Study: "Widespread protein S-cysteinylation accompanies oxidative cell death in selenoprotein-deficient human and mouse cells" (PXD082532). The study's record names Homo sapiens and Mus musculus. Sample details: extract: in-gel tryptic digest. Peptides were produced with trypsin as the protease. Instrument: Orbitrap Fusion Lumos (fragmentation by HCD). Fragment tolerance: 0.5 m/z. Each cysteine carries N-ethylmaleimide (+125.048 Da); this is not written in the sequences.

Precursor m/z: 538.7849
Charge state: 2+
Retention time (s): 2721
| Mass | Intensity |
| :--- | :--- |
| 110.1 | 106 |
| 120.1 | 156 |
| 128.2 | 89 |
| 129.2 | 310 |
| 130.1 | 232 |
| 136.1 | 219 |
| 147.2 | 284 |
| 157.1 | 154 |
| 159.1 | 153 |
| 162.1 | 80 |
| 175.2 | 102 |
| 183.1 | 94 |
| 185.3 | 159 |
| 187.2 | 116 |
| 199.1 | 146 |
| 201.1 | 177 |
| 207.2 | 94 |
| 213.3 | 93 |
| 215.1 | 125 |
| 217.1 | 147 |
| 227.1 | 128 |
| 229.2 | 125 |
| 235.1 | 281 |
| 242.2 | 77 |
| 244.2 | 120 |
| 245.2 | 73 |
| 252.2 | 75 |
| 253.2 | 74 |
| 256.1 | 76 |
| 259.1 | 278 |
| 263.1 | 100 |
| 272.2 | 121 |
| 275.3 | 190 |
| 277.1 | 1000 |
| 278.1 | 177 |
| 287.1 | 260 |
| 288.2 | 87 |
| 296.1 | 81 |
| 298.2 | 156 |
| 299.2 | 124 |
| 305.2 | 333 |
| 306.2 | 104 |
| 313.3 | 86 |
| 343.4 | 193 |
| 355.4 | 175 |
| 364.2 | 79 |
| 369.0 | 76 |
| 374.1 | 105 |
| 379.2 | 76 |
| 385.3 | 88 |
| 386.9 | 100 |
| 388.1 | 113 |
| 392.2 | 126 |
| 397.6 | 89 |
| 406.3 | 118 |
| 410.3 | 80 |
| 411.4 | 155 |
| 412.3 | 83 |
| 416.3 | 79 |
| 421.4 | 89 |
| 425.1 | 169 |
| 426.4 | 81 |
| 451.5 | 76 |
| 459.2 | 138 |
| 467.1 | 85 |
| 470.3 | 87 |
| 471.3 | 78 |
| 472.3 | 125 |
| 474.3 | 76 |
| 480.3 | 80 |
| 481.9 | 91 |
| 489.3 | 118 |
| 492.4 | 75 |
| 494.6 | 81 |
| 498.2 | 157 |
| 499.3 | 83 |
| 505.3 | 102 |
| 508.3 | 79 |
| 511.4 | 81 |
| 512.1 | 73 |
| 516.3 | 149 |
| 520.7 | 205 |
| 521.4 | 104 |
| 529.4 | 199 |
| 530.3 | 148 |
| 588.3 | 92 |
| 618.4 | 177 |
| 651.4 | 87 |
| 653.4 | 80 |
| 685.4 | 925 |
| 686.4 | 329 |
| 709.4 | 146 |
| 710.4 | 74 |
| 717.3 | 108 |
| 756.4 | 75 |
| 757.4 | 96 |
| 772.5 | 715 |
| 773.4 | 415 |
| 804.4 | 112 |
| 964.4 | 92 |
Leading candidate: [+42.0106]-DFSPEALKK - 70%
Peak annotations: y1 147.2, y2 275.3, y5 588.3, y6 685.4, y6++ 343.4, y7 772.5, y7++ 386.9, b2 305.2, b3 392.2, b4 489.3, y1-H2O 129.2, y8-H2O++ 451.5, b2-H2O 287.1, b3-H2O 374.1, a2 277.1, a3 364.2, imm. F 120.1, y6 iso1 686.4, y7 iso1 773.4